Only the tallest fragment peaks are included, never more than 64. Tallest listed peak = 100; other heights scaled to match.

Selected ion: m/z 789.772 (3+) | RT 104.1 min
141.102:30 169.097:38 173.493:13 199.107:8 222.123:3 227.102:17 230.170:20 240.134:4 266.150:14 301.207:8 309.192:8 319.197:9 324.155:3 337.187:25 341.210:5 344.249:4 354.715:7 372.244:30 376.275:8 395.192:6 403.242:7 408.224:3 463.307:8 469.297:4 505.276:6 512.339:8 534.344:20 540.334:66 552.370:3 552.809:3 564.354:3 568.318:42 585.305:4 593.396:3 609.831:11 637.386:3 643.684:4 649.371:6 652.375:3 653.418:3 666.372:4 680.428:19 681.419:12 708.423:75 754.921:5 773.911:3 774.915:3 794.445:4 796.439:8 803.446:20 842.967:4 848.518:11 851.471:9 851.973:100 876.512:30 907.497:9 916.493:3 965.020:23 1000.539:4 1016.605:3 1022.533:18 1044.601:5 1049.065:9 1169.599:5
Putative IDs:
1) [TMT6plex]-MK[TMT6plex]GEAENILETETSK[TMT6plex] (highly likely)
Elemental formula: C93[13C]12H178N21[15N]3O34S
Calculated mass: 2366.2972 Da
Cleavages seen: 7 of 14
Organism: Sus scrofa
Order not shown by the fragments: M1-E6, L9-E10, T11-E12
Identified fragments:
| m/z | ion |
|---|---|
| 230.170 | tag ion |
| 376.275 | y1 |
| 463.307 | y2 |
| 552.809 | b6²⁺ |
| 564.354 | y3 |
| 609.831 | b7²⁺ |
| 666.372 | b8²⁺ |
| 794.445 | y5 |

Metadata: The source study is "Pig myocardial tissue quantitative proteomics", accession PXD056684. The sample analysed here came from Sus scrofa domesticus. Experimental condition: strain: Large White; material: myocardial tissue. Peptides were produced with trypsin as the protease. Mass spectrometer Orbitrap Fusion, fragmentation HCD.